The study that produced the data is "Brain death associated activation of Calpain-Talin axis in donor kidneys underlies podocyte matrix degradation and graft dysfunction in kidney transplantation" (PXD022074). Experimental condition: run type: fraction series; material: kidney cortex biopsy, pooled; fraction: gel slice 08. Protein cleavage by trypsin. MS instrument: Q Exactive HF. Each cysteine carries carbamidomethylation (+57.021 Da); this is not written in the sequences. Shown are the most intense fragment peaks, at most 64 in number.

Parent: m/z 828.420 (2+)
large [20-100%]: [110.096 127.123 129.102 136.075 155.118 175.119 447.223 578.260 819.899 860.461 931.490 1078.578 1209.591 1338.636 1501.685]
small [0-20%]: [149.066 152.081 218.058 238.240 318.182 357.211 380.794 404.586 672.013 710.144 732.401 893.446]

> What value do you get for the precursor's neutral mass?
Neutral mass = 2 × (m/z − 1.00728) = 1654.825 Da.

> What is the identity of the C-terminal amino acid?
Residue: arginine (R).

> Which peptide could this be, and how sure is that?
[+26.0157]-KYEMFAQTLQQSR
ID confidence: fairly high, 90%

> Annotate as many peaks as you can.
y9 (1078.578) | b1 (155.118) | p-NH3(2+) (819.899) | y11 (1338.636) | y8 (931.490) | y1 (175.119) | a1 (127.123) | b3 (447.223) | y7 (860.461) | Imm-Y (136.075) | b4 (578.260) | y10 (1209.591) | y12 (1501.685) | y6 (732.401) | b2 (318.182)

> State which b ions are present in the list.
b1, b2, b3 and b4.